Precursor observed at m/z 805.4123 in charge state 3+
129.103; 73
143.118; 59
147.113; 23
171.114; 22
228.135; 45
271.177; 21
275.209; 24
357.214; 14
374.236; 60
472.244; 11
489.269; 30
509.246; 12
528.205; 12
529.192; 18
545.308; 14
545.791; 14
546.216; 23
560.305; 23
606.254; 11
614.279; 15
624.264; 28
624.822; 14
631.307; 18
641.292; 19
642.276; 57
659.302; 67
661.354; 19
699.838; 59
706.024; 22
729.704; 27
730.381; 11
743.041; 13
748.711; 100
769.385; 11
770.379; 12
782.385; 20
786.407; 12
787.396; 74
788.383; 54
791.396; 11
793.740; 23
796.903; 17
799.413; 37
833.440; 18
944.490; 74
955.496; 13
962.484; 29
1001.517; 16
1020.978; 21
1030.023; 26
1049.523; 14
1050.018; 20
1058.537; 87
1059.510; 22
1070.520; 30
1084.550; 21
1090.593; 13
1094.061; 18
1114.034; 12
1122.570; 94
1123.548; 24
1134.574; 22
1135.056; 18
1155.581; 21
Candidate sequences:
* GLGAGGNPVKGEESAKENSEEVKK - near certain, 99%
Elemental formula: C100H168N30O39
Error: +2.7 ppm
Share of listed intensity explained: 54%
Source protein: Cell division protein FtsZ (ftsZ, Q6LXB6)
Position in protein: 92-115
Species: Methanococcus maripaludis
Assignments: y22^3 at 748.711, y22^2 at 1122.570, y20^2 at 1058.537, y17^2 at 944.490, y1-H2O at 129.103, a2 at 143.118, b3 at 228.135, p-H2O^3 at 799.413, b22^2 at 1070.520, y8 at 962.484, y21^3 at 729.704, y19^2 at 1030.023, y2 at 275.209, y1 at 147.113, b23^2 at 1134.574, b2 at 171.114, b21^2 at 1020.978, y20-NH3^2 at 1050.018, y14^2 at 782.385, y21^2 at 1094.061, y7 at 833.440, y18^2 at 1001.517, y11^2 at 624.822, int. EVK at 357.214, y9^2 at 545.791, y20-H2O^2 at 1049.523, y9 at 1090.593, y23^3 at 786.407, b7-H2O at 509.246, y22-NH3^2 at 1114.034, b17^2 at 791.396

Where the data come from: Species in the dataset: Nitratidesulfovibrio vulgaris str. Hildenborough and Methanococcus maripaludis S2. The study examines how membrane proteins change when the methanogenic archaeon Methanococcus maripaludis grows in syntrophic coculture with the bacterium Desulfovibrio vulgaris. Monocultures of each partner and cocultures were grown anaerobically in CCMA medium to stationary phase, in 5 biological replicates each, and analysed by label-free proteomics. Recorded for this sample: material: whole cells; medium: CCMA medium, anaerobic, 37 °C; time: stationary phase. The proteins were cleaved with trypsin. Spectra were acquired by HCD fragmentation; the instrument was Orbitrap Exploris 480.